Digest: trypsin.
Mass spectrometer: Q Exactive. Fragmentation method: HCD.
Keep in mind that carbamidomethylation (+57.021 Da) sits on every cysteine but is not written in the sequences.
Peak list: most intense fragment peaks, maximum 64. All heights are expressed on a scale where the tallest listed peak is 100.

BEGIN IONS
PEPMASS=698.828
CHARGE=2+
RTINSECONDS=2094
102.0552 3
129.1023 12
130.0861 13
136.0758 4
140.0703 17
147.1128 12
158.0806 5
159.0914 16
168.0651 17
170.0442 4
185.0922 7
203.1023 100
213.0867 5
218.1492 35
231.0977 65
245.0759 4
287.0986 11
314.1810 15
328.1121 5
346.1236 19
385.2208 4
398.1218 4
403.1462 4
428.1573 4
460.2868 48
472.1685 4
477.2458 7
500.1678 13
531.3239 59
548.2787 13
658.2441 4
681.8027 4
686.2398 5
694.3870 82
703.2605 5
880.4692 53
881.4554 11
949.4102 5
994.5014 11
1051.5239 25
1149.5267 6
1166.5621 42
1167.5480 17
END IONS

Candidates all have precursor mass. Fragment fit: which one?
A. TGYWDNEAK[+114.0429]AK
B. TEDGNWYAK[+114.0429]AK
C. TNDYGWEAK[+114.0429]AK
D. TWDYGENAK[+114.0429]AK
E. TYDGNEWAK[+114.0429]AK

B
Matching the b and y ions to the spectrum gives 4 for A, 13 for B, 4 for C, 5 for D and 4 for E.

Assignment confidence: 0.99
Ion assignments: a2 = 203.1023; y5 = 694.3870; b2 = 231.0977; y4 = 531.3239; y6 = 880.4692; y3 = 460.2868; y9 = 1166.5621; y2 = 218.1492; y8 = 1051.5239; b3 = 346.1236; immonium W = 159.0914; internal-AK[+114.0429] = 314.1810; y1-NH3 = 130.0861; internal-YAK[+114.0429]A = 548.2787; b5-NH3 = 500.1678; y1 = 147.1128; y1-H2O = 129.1023; internal-DGN = 287.0986; y7 = 994.5014; internal-YAK[+114.0429] = 477.2458; y9-NH3 = 1149.5267; b3-H2O = 328.1121; b6 = 703.2605; b2-H2O = 213.0867; b6-NH3 = 686.2398; immonium Y = 136.0758; internal-AK[+114.0429]A = 385.2208; internal-ED = 245.0759; b4 = 403.1462; immonium E = 102.0552